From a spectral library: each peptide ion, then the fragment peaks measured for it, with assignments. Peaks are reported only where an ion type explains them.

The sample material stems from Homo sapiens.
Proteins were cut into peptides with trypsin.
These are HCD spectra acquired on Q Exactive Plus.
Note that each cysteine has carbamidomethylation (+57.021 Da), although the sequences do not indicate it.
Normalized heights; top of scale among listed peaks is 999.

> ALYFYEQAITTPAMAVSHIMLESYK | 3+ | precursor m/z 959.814
101.0711 122 immonium Q
120.0807 554 immonium F
129.1024 123 y1-18
130.0861 93 y1-17
136.0755 999 immonium Y
147.1123 162 y1
157.1335 228 a2
185.1282 281 b2
311.1367 362 int. EQA-18
313.1872 70 int. QAI
329.1444 79 int. EQA
348.1912 443 b3
371.1756 88 int. PAMA
397.2065 96 y3
421.1706 125 int. YEQ
467.2643 70 a4
474.2037 115 int. YFY
492.2084 90 int. YEQA
495.2609 106 b4
526.2495 75 y4
704.8467 66 y12^2
770.3773 130 y6
780.3857 73 y14-17^2
788.8962 346 y14^2
839.4187 91 y15^2
883.4480 104 y7
889.9355 76 y16^2
915.4299 81 b7
1020.5231 110 y8
1107.5457 179 y9
1206.6147 131 y10
1277.6511 195 y11
1576.7837 430 y14
1778.8888 123 y16
Chance of being right: 99%

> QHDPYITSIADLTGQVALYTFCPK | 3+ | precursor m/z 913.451
101.0714 266 a1
110.0714 359 immonium H
120.0807 721 immonium F
129.1023 592 y1-18
130.0863 201 y1-17
136.0755 905 immonium Y
141.0662 116 int. TG-18
143.1176 146 int. VA-28
147.1125 340 y1
159.0769 198 int. TG
171.1129 215 int. VA
173.1288 189 int. SI-28
186.0871 205 int. GQ
187.1447 324 int. IT-28
197.1284 272 int. IT-18
200.1396 115 int. QV-28
201.1230 321 int. SI
215.1397 362 int. IT
226.1548 217 y2-18
228.1345 245 int. QV
229.1176 130 int. DL
244.1653 999 y2
249.0981 255 b2-17
287.1354 229 int. TGQ
363.1399 160 b3-18
364.1253 192 b3-17
381.1507 159 b3
404.1965 504 y3
462.7125 158 b8-18^2
519.2534 184 b9-18^2
551.2607 259 y4
621.2930 279 b11^2
624.2343 158 b5-17
641.2629 124 b5
652.3107 410 y5
719.8448 147 b13-17^2
737.3351 243 b6-17
754.3455 241 b6
815.3711 631 y6
837.3930 118 b7-18
838.3845 115 b7-17
855.4022 227 b7
924.4149 246 b8-18
928.4585 499 y7
942.4201 145 b8
981.4793 129 y8-18
999.4969 841 y8
1055.4984 144 b9
1098.5554 293 y9
1109.5079 150 b10-17
1126.5468 133 b10
1223.5592 121 b11-18
1224.5598 218 b11-17
1241.5725 229 b11
1283.6433 458 y11
1354.6591 147 b12
1384.6743 153 y12
Chance of being right: 90%

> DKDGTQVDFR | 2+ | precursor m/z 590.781
101.1076 51 immonium K
112.0870 75 immonium R-17
120.0808 48 immonium F
158.0922 99 y1-17
175.1188 419 y1
226.1184 398 b2-18
227.1019 62 b2-17
244.1289 138 b2
322.1870 999 y2
341.1447 89 b3-18
342.1253 47 b3-17
359.1535 115 b3
437.2110 89 y3
533.2673 63 y9^2
536.2805 59 y4
581.7829 85 p-18^2
664.3401 124 y5
744.3551 54 b7
765.3889 105 y6
822.4097 466 y7
859.3794 75 b8
919.4324 45 y8-18
920.4183 65 y8-17
937.4368 594 y8
Chance of being right: 90%

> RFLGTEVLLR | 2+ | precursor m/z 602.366
102.0558 111 immonium E
112.0876 103 immonium R-17
120.0808 999 immonium F
157.1091 86 y1-18
158.0930 120 y1-17
175.1187 576 y1
271.1767 64 y2-17
288.2046 68 y2
357.2133 73 y6-17^2
500.3569 49 y4
593.8521 287 p-17^2
704.3698 76 b6
787.4716 100 y7
803.4393 69 b7
916.5320 106 b8
1030.6135 52 y9-17
Chance of being right: 95%

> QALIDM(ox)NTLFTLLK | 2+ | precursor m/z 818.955
101.0711 148 a1
120.0808 999 immonium F
129.1023 444 y1-18
130.0862 292 y1-17
147.1127 475 y1
157.1332 88 int. AL-28
172.1077 310 a2
182.0920 206 b2-18
183.0759 140 b2-17
185.1285 59 int. AL
187.1434 70 int. TL-28
197.1281 103 int. TL-18
199.1802 286 int. LI-28
200.1026 528 b2
201.1231 340 int. ID-28
215.1384 85 int. TL
216.0969 91 int. NT
227.1753 57 int. LI
229.1169 160 int. ID
260.1964 280 y2
263.0692 77 int. DM(ox)
285.1898 83 a3
295.1764 201 b3-18
296.1588 252 b3-17
313.1867 691 b3
342.2011 84 int. LID
373.2789 139 y3
408.2641 65 b4-18
409.2414 59 b4-17
474.3286 244 y4
478.1594 67 int. DM(ox)NT
523.2849 120 b5-18
524.2706 65 b5-17
621.3976 219 y5
734.4741 146 y6
809.9381 104 p-18^2
810.4278 59 p-17^2
835.5187 111 y7
885.4194 60 b8-18
949.5636 239 y8
998.4914 65 b9-18
1096.5890 116 y9
1147.6349 447 y10-64
1211.6367 337 y10
1324.6957 102 y11
Chance of being right: 99%